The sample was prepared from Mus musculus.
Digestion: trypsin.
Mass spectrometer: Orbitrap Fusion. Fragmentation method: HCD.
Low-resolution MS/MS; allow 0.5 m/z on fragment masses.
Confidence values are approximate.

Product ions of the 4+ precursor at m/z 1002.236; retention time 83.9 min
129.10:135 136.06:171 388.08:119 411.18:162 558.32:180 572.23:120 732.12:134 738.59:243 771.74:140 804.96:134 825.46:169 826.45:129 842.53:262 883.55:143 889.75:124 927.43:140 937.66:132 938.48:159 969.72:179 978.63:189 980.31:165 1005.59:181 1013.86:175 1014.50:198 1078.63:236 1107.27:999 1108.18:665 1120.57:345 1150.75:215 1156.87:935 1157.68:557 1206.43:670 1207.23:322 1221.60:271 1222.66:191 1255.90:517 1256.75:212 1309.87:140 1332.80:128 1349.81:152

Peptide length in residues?
35 amino acid residues.

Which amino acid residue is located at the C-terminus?
It is lysine (K).

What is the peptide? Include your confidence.
VWLRENGQHFPSTVNSCAEGVVVFQTDYGQVFTYK 99%

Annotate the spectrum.
y1-18 at 129.10, immonium Y at 136.06, y3 at 411.18, y4 at 558.32, b20^3 at 738.59, b21^3 at 771.74, y7-17 at 825.46, y7 at 842.53, b15^2 at 883.55, b17-18^2 at 969.72, b17^2 at 978.63, y8 at 1005.59, b18^2 at 1013.86, b19^2 at 1078.63, b20^2 at 1107.27, y9 or b9 at 1120.57, b21^2 at 1156.87, b22^2 at 1206.43, y10 at 1221.60, y10 13C at 1222.66, b23^2 at 1255.90, y11 at 1349.81

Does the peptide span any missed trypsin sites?
Missed cleavage count: 1; located after R4.